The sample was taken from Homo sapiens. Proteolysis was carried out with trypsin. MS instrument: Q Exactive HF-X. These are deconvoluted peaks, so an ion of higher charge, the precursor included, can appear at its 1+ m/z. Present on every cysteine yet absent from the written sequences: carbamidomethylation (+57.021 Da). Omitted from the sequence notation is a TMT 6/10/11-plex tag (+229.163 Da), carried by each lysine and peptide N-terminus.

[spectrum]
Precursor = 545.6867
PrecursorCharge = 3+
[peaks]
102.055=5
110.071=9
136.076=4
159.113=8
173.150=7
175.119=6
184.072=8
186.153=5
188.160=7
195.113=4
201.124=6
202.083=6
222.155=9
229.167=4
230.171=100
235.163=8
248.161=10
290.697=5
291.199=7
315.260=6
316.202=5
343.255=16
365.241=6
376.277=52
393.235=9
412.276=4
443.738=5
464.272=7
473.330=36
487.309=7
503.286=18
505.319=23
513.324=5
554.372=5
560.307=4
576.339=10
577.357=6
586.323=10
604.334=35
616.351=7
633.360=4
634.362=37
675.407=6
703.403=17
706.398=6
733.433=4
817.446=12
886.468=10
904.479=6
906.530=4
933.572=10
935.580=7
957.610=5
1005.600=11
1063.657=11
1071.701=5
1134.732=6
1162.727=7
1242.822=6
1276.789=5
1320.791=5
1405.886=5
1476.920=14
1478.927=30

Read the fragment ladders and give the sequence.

From precursor m/z 545.6867 and charge 3+, the neutral mass comes to 1634.038 Da.

Here is the y series, read from the C-terminus and starting from water plus a proton (19.018):
y1 376.277: +357.259 = K(+229.16)
y2 473.330: +97.053 = P
y 1242.822: +769.492 = a gap (residues unknown)
Last y ion to MH+: 392.22 = Y with the terminal +229.16

Here is the b series, read from the N-terminus and starting from a proton (1.007):
b1 393.235: +392.228 = Y with the terminal +229.16
b2 464.272: +71.037 = A
b3 577.357: +113.085 = L/I
b4 706.398: +129.041 = E
b5 1063.657: +357.259 = K(+229.16)
b6 1162.727: +99.070 = V
From: last b ion; to: whole peptide (MH+ - H2O); difference: 454.31 = perhaps K(+229.16) + P (order unknown)

The matched peptide reads YALEKVPK and has a calculated mass of 1634.038 Da. The steps do not tell L from I, so the letters chosen there are not shown by the ladders.

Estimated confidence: high
Peak labels: 376.277 = y1 | 473.330 = y2 | 1242.822 = y7 | 393.235 = b1 | 464.272 = b2 | 577.357 = b3 | 706.398 = b4 | 1063.657 = b5 | 1162.727 = b6 | 365.241 = a1 | 1134.732 = a6 | 102.055 = immonium E | 136.076 = immonium Y | 230.171 = intact tag